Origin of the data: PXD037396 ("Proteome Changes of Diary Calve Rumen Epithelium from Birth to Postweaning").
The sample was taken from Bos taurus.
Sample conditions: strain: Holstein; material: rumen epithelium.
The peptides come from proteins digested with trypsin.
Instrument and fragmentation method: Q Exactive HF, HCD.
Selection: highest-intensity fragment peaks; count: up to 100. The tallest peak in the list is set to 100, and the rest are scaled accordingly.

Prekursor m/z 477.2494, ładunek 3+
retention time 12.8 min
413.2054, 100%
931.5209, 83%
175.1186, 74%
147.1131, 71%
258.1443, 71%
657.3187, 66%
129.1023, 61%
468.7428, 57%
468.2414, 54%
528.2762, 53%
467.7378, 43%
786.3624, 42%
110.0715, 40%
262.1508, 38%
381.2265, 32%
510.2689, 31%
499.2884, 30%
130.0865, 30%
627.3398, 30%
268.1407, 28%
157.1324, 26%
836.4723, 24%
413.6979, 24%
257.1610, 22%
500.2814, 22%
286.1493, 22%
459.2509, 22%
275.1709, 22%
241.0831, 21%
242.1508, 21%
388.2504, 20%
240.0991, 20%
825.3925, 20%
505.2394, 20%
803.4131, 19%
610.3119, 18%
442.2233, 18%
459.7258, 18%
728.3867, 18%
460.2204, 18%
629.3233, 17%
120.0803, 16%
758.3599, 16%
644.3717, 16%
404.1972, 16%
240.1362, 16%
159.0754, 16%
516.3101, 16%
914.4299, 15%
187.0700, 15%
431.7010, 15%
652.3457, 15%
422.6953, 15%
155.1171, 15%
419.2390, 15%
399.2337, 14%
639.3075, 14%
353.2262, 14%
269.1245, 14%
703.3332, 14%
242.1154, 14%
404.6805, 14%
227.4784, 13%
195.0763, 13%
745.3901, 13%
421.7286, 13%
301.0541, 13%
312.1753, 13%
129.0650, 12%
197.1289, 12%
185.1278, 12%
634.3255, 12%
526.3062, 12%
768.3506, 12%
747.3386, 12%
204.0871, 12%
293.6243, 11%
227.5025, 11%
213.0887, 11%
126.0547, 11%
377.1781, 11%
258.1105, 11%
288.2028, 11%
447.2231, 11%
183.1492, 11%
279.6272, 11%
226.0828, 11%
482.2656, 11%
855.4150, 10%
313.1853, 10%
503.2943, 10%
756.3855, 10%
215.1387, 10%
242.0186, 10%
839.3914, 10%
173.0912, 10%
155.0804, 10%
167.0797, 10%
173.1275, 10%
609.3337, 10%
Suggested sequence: ERLEEEQQLQK (99%)
Mods: none; Precursor mass error: +3.8 ppm; Backbone bonds with an ion: 9 of 10; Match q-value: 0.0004; Taxon: Bos taurus; Neutral mass: 1428.726 Da
Explained peaks:
y1-H2O 129.1023
y1-NH3 130.0865
y1 147.1131
y2-H2O 257.1610
y2-NH3 258.1443
b2-H2O 268.1407
b2-NH3 269.1245
y2 275.1709
b2 286.1493
b3-H2O 381.2265
y3 388.2504
b3 399.2337
y4-NH3 499.2884
a4 500.2814
b4-H2O 510.2689
y4 516.3101
b4 528.2762
y5-NH3 627.3398
a5 629.3233
b5-H2O 639.3075
y5 644.3717
b5 657.3187
y6-NH3 756.3855
b6-H2O 768.3506
b6 786.3624
b7 914.4299